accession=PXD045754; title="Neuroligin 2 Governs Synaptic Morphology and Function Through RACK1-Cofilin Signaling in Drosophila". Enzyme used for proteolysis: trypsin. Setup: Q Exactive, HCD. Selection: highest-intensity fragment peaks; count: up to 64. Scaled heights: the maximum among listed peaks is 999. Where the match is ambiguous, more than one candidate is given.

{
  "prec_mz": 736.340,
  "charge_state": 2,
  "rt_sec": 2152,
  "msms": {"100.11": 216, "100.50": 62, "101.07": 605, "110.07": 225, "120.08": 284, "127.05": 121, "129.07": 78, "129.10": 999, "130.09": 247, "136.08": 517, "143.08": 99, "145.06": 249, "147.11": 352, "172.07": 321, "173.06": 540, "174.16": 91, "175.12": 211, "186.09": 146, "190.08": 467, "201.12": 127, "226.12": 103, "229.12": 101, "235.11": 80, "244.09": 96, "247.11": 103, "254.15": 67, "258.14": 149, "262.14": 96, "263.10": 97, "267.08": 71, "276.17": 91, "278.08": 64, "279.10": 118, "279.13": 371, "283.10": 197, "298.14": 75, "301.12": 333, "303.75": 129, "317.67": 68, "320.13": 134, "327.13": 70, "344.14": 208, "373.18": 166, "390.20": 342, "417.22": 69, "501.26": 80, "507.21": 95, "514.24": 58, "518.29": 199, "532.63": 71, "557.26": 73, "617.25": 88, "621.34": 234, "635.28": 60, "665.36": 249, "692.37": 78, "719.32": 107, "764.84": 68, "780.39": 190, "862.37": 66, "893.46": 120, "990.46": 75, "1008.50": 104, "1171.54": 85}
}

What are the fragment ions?
147.11 (y1 +K); 390.20 (y3 +NE); 518.29 (y4 +K); 665.36 (y5 +F); 780.39 (y6 +D); 893.46 (y7 +L); 1008.50 (y8 +D); 173.06 (b2 +DG); 301.12 (b3 +Q); 129.10 (y1-18); 130.09 (y1-17); 258.14 (y2-18); 373.18 (y3-17); 283.10 (b3-18); 145.06 (a2); 344.14 (int. DLD); 507.21 (int. YDLD); 101.07 (immonium Q); 120.08 (immonium F); 136.08 (immonium Y)

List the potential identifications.
DGQYDLDFKNEK (confident)

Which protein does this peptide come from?
Enolase (Eno, P15007), residues 321 to 332.